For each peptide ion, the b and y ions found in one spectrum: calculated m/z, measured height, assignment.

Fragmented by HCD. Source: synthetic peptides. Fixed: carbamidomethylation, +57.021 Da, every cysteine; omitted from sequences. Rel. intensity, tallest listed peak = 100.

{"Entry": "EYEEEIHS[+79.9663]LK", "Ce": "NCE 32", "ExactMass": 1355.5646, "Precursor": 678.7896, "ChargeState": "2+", "mz": [147.113,260.197,293.113,427.195,564.254,677.338,935.423,1064.466], "ab": [100,74,71,30,36,29,37,26], "annotation": ["y1","y2","b2","y3","y4","y5","y7","y8"]}

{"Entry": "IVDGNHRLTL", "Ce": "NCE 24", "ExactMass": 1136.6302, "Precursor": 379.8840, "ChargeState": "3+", "mz": [132.102,213.160,233.150,320.200,377.222,396.709,405.733,463.246,502.335,503.775,512.780,639.394,753.437,810.458,925.485], "ab": [2,5,3,3,2,3,21,80,5,9,100,5,1,4,3], "annotation": ["y1","b2","y2","y5 2+","y6 2+","b7 2+","y7 2+","y8 2+","y4","b9 2+","y9 2+","y5","y6","y7","y8"]}

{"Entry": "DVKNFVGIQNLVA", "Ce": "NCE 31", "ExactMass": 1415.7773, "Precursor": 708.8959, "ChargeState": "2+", "mz": [189.123,215.103,302.207,343.198,380.703,437.245,457.241,501.274,544.309,558.296,604.309,614.838,664.372,703.377,760.399,873.483,1001.541,1115.584,1228.668], "ab": [64,16,3,17,3,22,16,33,24,79,32,100,3,65,36,64,30,66,26], "annotation": ["y2","b2","y3","b3","b7 2+","b8 2+","b4","b9 2+","y5","b10 2+","b5","b11 2+","b12 2+","b6","b7","b8","b9","b10","b11"]}

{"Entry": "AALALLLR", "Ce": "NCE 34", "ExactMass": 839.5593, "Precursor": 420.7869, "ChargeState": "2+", "mz": [143.081,256.166,288.203,327.203,401.287,514.371,585.408,698.492,769.529], "ab": [64,7,18,5,54,100,15,71,9], "annotation": ["b2","b3","y2","b4","y3","y4","y5","y6","y7"]}

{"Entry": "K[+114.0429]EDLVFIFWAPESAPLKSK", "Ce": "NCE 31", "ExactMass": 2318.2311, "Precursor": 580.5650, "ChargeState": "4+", "mz": [147.113,234.145,286.692,319.519,350.187,362.240,372.188,423.721,454.247,475.324,478.774,480.263,487.215,514.293,572.377,600.299,607.332,643.414,646.837,680.867,682.356,699.367,730.446,737.409,810.943,846.436,859.488,860.477,956.541,959.520,1027.578,1106.588,1213.658,1360.726], "ab": [2,6,6,2,1,3,4,3,5,1,100,5,4,40,23,30,25,5,1,41,5,52,16,10,7,65,9,5,66,23,22,6,4,1], "annotation": ["y1","y2","y5 2+","y9 3+","b5 2+","y3","b2","b6 2+","y12 3+","y4","y9 2+","b7 2+","b3","y10 2+","y5","b4","y11 2+","y6","b9 2+","y12 2+","b10 2+","b5","y7","y13 2+","y14 2+","b6","y8","y15 2+","y9","b7","y10","b8","y11","y12"]}

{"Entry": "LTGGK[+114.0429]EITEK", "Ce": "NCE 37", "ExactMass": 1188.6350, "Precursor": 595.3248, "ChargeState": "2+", "mz": [147.113,215.139,276.155,377.203,431.237,459.748,488.259,490.287,538.783,571.320,619.330,700.362,861.468,918.489,975.511,1076.558], "ab": [34,35,19,63,31,33,16,40,24,12,53,24,25,35,100,44], "annotation": ["y1","b2","y2","y3","y6 2+","y7 2+","y8 2+","y4","y9 2+","b5","y5","b6","y6","y7","y8","y9"]}

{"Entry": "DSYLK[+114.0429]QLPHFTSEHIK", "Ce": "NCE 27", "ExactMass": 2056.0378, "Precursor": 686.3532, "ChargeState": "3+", "mz": [147.113,203.066,260.197,366.130,397.256,479.214,499.756,548.283,598.807,604.825,613.330,668.854,714.378,721.352,789.923,830.902,846.465,849.410,861.446,899.431,927.997,962.494,971.513,998.505,1095.558,1208.642,1336.701], "ab": [12,12,8,24,5,9,14,48,3,14,10,30,15,7,100,3,72,5,17,11,19,5,2,6,29,5,2], "annotation": ["y1","b2","y2","b3","y3","b4","y8 2+","y9 2+","b9 2+","y10 2+","y5","y11 2+","y6","b5","y12 2+","b13 2+","y13 2+","b6","y7","b14 2+","y14 2+","b7","y15 2+","y8","y9","y10","y11"]}

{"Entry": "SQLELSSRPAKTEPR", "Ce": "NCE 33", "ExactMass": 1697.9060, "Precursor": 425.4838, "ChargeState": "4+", "mz": [175.119,216.098,272.172,329.182,376.876,399.727,401.214,414.570,477.778,502.262,521.294,564.810,571.309,599.333,621.352,630.357,685.873,701.394,742.415,798.447], "ab": [10,29,84,1,3,4,4,4,2,14,16,85,2,1,100,3,49,2,2,10], "annotation": ["y1","b2","y2","b3","y10 3+","y7 2+","y3","y11 3+","y8 2+","y4","y9 2+","y10 2+","b5","b11 2+","y11 2+","y5","y12 2+","y6","y13 2+","y7"]}

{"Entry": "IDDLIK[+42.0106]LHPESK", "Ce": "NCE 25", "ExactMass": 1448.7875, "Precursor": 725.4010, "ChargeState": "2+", "mz": [147.113,229.118,234.145,344.145,457.229,460.240,497.290,553.832,570.313,597.299,611.346,668.859,710.383,740.419,853.503,880.489,990.562,993.573,1106.657,1216.657,1221.684,1303.689], "ab": [11,12,22,53,55,100,11,25,17,64,56,28,42,30,19,91,57,48,11,20,13,5], "annotation": ["y1","b2","y2","b3","b4","y4","y8 2+","y9 2+","b5","y5","y10 2+","y11 2+","y6","b6","b7","y7","b8","y8","y9","b10","y10","b11"]}

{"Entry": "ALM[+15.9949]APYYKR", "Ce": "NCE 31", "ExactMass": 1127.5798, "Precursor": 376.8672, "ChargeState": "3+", "mz": [175.119,185.128,233.642,303.214,315.174,332.164,363.700,399.219,403.201,466.277,472.737,629.341,726.393,797.430], "ab": [24,10,1,10,3,5,66,10,1,28,7,34,100,22], "annotation": ["y1","b2","y3 2+","y2","y4 2+","b3","y5 2+","y6 2+","b4","y3","y7 2+","y4","y5","y6"]}

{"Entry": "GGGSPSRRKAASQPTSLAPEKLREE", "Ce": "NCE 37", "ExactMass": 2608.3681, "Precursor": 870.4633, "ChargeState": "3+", "mz": [172.072,259.104,433.204,442.246,450.743,486.261,513.284,542.803,546.288,556.800,620.829,636.843,674.383,685.370,749.399,755.391,803.426,819.937,855.456,900.479,968.503,971.516,1032.551,1084.600,1112.592,1171.632,1240.651,1272.679,1369.732], "ab": [7,11,7,7,11,7,7,7,7,22,26,4,37,7,11,11,11,15,48,100,33,41,15,19,4,26,4,11,44], "annotation": ["b3","b4","y3","b9 2+","y7 2+","y8 2+","b11 2+","y9 2+","y4","b12 2+","b13 2+","y11 2+","y5","y12 2+","y13 2+","b8","y6","b17 2+","b18 2+","y7","b20 2+","y8","b21 2+","y9","b12","y10","b13","y11","y12"]}